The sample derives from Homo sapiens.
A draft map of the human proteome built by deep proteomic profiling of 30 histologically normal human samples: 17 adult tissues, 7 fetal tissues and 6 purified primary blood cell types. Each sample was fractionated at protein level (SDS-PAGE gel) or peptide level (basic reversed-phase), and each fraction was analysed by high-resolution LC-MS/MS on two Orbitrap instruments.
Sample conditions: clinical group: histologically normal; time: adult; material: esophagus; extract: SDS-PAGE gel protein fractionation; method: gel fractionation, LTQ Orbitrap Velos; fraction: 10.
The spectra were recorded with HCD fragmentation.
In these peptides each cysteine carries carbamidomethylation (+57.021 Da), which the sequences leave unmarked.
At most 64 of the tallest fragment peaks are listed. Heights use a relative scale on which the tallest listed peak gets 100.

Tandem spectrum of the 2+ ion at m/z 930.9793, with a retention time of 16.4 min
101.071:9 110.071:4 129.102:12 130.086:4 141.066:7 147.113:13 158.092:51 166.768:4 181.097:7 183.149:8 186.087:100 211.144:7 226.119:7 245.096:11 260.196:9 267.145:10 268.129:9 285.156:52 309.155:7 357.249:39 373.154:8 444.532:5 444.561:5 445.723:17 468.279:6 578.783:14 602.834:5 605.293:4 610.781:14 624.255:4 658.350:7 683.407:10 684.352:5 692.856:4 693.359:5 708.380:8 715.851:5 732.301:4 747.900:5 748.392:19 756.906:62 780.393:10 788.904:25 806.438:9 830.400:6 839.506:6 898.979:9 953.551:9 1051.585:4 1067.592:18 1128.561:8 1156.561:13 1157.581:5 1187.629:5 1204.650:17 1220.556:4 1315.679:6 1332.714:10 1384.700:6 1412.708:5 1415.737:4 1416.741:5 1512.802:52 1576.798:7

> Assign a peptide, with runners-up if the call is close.
1) NAVPM[Oxidation]QHNNRPTQPLK	firm

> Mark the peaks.
y1 147.113 | y2 260.196 | y3 357.249 | y6 683.407 | y7 839.506 | y8 953.551 | y9 1067.592 | y10 1204.650 | y10 2+ 602.834 | y11 1332.714 | y13 1576.798 | y13 2+ 788.904 | b2 186.087 | b3 285.156 | y1-H2O 129.102 | y1-NH3 130.086 | y4-NH3 468.279 | y10-NH3 1187.629 | y11-NH3 1315.679 | y11-NH3 2+ 658.350 | y13-CH4SO 1512.802 | y13-CH4SO 2+ 756.906 | y13-NH3 2+ 780.393 | b3-H2O 267.145 | b3-NH3 268.129 | a2 158.092 | p-CH4SO 2+ 898.979 | internal-PL-CO 183.149 | internal-PL 211.144 | internal-QP 226.119 | internal-PM[Oxidation] 245.096 | internal-PM[Oxidation]Q 373.154 | internal-PM[Oxidation]QHN 624.255 | Q immonium 101.071 | H immonium 110.071

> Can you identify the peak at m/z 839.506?
Ion y7 is the peak at m/z 839.506: the last 7 residues (RPTQPLK), charge 1+.